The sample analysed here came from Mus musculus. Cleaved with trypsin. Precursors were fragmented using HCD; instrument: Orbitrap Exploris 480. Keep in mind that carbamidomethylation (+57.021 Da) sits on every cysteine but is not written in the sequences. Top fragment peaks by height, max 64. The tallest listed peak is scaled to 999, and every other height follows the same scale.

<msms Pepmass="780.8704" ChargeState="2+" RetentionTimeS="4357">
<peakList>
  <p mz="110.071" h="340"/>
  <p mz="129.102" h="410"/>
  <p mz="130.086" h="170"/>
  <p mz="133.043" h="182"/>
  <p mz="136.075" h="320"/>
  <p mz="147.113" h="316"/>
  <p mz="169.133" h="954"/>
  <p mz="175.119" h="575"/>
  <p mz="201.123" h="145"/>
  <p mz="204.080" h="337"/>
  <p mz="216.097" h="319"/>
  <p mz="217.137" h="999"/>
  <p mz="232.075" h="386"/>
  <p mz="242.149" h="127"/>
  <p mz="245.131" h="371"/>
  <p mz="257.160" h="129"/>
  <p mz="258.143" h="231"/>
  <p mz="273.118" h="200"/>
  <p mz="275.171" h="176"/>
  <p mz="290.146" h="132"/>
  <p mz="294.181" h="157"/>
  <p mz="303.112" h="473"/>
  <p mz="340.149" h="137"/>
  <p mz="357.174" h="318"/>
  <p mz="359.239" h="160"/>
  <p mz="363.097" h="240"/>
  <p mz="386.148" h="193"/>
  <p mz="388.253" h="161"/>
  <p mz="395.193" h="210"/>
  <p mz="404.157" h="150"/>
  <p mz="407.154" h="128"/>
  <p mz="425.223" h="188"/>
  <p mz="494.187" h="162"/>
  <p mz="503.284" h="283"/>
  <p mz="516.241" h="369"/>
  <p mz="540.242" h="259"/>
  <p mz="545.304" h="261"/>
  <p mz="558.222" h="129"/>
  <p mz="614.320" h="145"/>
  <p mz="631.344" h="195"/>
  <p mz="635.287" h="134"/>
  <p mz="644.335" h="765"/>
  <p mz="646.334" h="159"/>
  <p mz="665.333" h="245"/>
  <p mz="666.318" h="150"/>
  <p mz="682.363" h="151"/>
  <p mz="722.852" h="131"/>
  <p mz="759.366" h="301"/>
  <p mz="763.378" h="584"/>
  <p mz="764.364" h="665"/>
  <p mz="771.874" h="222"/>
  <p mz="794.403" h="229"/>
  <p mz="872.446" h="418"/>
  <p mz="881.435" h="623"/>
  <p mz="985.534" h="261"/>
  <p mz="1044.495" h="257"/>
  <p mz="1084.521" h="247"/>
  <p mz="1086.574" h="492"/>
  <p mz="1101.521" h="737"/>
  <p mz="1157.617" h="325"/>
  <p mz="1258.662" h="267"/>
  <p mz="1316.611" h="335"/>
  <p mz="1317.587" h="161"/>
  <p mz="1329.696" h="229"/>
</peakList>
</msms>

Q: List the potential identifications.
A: LMSQGYSYQDIQK
Reliability: almost certain, 99%
Alternatives: -

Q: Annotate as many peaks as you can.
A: y1-H2O = 129.102, y1-NH3 = 130.086, imm(Y) = 136.075, y1 = 147.113, a2 = 217.137, b2 = 245.131, y2-H2O = 257.160, y2-NH3 = 258.143, internal SQG = 273.118, y2 = 275.171, internal QDI = 357.174, y3 = 388.253, internal MSQG = 404.157, internal YQD = 407.154, internal SYQD = 494.187, y4 = 503.284, y5 = 631.344, y6 = 794.403, y7 = 881.435, y8 = 1044.495, y9 = 1101.521, y11 = 1316.611

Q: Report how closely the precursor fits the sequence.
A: The theoretical value, m/z 780.8718, yields a relative error of -1.8 ppm.

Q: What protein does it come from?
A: E3 ubiquitin-protein ligase CBL (Cbl, P22682), residues 871 to 883.

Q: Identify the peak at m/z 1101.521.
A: The ion at m/z 1101.521 is y9, corresponding to the last 9 residues (GYSYQDIQK), charge 1+.